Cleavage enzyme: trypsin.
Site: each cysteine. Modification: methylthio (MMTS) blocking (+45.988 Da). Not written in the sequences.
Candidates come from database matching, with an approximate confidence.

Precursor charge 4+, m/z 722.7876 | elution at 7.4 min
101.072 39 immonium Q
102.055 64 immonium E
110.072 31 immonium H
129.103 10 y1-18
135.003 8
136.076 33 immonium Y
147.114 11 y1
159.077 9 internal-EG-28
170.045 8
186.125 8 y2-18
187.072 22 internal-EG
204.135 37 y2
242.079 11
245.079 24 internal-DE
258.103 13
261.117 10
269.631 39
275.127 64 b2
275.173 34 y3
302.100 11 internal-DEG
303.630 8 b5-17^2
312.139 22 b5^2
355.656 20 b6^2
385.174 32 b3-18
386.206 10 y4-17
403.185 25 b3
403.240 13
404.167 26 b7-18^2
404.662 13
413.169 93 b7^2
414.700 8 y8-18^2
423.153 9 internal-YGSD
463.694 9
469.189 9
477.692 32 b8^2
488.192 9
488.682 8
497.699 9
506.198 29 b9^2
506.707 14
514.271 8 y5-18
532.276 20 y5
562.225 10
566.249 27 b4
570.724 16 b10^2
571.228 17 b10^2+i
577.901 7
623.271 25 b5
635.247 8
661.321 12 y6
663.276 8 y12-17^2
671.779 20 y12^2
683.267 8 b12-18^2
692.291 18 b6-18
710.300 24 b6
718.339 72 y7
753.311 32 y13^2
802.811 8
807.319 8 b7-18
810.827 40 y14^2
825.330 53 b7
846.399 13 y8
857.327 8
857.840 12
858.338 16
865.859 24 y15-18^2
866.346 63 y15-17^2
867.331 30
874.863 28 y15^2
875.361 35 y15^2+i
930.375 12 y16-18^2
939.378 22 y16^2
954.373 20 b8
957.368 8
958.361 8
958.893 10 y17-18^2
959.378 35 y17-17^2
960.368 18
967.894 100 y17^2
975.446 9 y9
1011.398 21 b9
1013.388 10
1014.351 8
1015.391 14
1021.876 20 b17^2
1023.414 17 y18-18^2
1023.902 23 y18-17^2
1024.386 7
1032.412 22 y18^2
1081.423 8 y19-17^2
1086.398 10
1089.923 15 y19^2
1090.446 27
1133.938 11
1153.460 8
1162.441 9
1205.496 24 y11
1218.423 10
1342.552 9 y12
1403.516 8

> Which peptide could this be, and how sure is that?
  HHQYGSDEGEQDYHDDEQGEEQAGK - very high

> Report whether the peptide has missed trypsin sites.
Count: 0.

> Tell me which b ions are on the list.
b2, b3, b4, b5, b6, b7, b8, b9, b10 and b17.

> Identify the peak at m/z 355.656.
The peak at m/z 355.656 is b6^2: the first 6 residues (HHQYGS), charge 2+.

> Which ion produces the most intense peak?
Peak m/z 967.894 -> y17^2: the last 17 residues (GEQDYHDDEQGEEQAGK), charge 2+.